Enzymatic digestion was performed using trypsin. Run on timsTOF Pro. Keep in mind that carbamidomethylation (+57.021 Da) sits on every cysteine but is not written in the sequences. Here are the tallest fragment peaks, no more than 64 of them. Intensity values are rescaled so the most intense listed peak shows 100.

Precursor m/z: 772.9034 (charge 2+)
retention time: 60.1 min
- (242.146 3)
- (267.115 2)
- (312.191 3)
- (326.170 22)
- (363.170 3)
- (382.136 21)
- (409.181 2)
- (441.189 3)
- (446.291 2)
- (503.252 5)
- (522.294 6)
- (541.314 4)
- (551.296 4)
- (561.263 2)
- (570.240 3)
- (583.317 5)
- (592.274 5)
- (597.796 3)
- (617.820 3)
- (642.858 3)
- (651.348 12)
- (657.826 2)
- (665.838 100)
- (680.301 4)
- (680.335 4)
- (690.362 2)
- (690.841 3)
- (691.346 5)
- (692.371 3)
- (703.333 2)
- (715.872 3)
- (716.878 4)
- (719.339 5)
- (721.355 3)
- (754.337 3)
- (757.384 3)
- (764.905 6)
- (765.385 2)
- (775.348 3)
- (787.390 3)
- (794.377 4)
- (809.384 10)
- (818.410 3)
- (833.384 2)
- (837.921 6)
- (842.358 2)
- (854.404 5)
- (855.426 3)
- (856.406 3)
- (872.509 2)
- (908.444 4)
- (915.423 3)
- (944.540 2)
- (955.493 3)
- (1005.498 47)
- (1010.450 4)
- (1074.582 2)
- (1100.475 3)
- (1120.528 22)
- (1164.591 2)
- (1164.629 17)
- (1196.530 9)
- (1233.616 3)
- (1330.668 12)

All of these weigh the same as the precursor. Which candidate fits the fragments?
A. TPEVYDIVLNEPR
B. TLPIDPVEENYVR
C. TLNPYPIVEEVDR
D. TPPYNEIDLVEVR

TLPIDPVEENYVR, option B. Number of matched b and y ions: 0 for A, 11 for B, 2 for C and 0 for D.

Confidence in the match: firm, 99%
Annotation: 312.191 (b3), 326.170 (int. PID), 503.252 (y8²⁺), 522.294 (b5-H2O), 551.296 (y4), 665.838 (y11²⁺), 680.335 (y5), 809.384 (y6), 908.444 (y7), 1005.498 (y8), 1120.528 (y9), 1233.616 (y10), 1330.668 (y11)
Probable co-eluting peptide: DEHPLVYMDVLSK (2+, m/z 773.39): 382.136 (b3), 592.274 (b5), 691.346 (b6), 854.404 (b7), 855.426 (y7), 1100.475 (b9), 1164.629 (y10)